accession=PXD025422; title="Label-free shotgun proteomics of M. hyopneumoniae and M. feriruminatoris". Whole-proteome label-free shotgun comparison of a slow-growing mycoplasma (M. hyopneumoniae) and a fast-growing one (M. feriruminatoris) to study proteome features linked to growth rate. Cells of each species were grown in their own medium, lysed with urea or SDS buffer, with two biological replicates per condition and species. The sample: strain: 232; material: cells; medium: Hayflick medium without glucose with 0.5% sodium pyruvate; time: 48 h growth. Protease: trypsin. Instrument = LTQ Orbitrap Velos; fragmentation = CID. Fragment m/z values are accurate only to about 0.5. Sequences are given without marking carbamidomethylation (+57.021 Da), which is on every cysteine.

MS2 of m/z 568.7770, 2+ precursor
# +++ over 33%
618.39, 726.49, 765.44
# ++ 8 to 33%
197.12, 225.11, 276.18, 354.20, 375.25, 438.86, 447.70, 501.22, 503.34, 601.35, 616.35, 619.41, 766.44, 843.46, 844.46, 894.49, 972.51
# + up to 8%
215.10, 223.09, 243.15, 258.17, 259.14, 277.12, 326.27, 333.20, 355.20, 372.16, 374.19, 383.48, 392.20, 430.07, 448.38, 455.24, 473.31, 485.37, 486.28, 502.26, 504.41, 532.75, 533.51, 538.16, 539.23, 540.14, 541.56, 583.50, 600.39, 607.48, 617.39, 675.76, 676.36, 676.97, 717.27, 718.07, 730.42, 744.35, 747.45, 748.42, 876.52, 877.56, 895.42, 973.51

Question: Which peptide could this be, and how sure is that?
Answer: ELEFDQVEK
Reliability: 0.99

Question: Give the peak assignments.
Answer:
* 618.39 = y5+
* 765.44 = y6+
* 354.20 = b3-H2O+
* 894.49 = y7+
* 503.34 = y4+
* 619.41 = y5+ 13C
* 843.46 = b7-H2O+
* 766.44 = y6+ 13C
* 501.22 = b4-H2O+
* 375.25 = y3+
* 438.86 = y7-H2O++
* 225.11 = b2-H2O+
* 276.18 = y2+
* 616.35 = b5-H2O+
* 447.70 = y7++
* 972.51 = b8-H2O+
* 601.35 = y5-NH3+
* 895.42 = y7+ 13C
* 744.35 = b6-H2O+
* 215.10 = a2+
* 748.42 = y6-NH3+
* 258.17 = y2-H2O+
* 502.26 = b4-H2O+ 13C
* 600.39 = y5-H2O+
* 243.15 = b2+
* 486.28 = y4-NH3+
* 747.45 = y6-H2O+
* 485.37 = y4-H2O+
* 876.52 = y7-H2O+
* 617.39 = b5-H2O+ 13C
* 372.16 = b3+

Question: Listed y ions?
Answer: y2, y3, y4, y5, y6 and y7.

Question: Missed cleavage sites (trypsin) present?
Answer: Missed cleavages: none.